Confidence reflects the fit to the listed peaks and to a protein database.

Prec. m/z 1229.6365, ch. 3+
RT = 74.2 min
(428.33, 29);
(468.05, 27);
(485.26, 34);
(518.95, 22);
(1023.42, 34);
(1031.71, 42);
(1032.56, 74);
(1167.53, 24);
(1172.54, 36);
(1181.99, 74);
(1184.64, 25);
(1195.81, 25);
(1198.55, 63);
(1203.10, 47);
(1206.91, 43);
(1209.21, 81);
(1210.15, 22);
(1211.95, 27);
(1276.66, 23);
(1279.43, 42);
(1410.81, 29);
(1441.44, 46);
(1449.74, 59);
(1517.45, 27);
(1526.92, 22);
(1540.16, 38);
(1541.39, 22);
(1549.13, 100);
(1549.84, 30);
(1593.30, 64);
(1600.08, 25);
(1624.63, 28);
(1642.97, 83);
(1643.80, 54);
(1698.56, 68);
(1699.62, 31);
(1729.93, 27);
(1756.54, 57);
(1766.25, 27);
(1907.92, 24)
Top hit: (+229.16)-TASTPTPPQTGGGLEPQANGETPQVAVIVRPDDR with an M+1 precursor
Certainty: 65%
Other candidates: (+229.16)-TASTPTPPQTGGGLEPQAN(+0.98)GETPQVAVIVRPDDR (confidence 15%)
Annotated peaks, assuming the first: y8++ or y4-NH3 at 485.26 | y19++ at 1031.71 | y28++ at 1449.74 | y30++ at 1549.13 | b30++ at 1593.30 | b15 at 1624.63 | y32++ at 1642.97 | b33++ at 1756.54

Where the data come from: Source organism: Homo sapiens. The digest was prepared with trypsin. Precursors were fragmented using CID. Fragments were measured at unit resolution, so match them within 0.5 m/z.